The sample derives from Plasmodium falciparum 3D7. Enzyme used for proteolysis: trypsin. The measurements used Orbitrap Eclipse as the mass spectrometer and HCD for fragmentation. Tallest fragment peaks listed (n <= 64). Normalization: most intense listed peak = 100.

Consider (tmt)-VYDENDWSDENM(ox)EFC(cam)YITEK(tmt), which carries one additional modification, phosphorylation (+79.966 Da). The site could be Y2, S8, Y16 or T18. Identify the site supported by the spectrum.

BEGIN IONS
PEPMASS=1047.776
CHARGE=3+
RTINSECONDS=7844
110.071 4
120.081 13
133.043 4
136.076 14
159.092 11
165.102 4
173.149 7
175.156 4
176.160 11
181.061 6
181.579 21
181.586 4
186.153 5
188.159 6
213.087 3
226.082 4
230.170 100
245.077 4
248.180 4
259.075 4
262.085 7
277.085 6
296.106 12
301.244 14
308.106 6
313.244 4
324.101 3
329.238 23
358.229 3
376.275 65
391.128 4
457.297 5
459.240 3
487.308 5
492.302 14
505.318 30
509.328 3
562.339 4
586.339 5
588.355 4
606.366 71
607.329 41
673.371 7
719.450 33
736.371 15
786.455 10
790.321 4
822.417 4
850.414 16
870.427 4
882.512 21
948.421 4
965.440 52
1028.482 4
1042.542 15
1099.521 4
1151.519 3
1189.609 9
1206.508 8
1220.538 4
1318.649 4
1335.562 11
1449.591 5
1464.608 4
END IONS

The site of modification is S8; the peptide is (tmt)-VYDENDWS(ph)DENM(ox)EFC(cam)YITEK(tmt). S8 accounts for b3 at 607.329, b5 at 850.414 and b6 at 965.440, which Y2 cannot do. y5 at 882.512, y6 at 1042.542 and y7 at 1189.609: consistent with S8, not with Y16. For y3 at 606.366, y4 at 719.450 and y5 at 882.512, S8 gives a match and placement on T18 gives none.

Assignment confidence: firm, 99%
Annotated peaks: 376.275: y1, 505.318: y2, 606.366: y3, 719.450: y4, 882.512: y5, 1042.542: y6, 1189.609: y7, 1318.649: y8, 329.238: b1, 492.302: b2, 607.329: b3, 736.371: b4, 850.414: b5, 965.440: b6, 1151.519: b7, 487.308: y2-H2O, 588.355: y3-H2O, 948.421: b6-NH3, 1220.538: b8-H3PO4, 1335.562: b9-H3PO4, 1464.608: b10-H3PO4, 301.244: a1, 822.417: a5, 245.077: int DE, 259.075: int M(ox)E-H2O, 262.085: int NM(ox), 277.085: int M(ox)E, 296.106: int C(cam)Y-CO, 308.106: int FC(cam), 324.101: int C(cam)Y, 391.128: int ENM(ox), 120.081: imm. F, 133.043: imm. C(cam), 136.076: imm. Y, 159.092: imm. W, 230.170: cleaved tag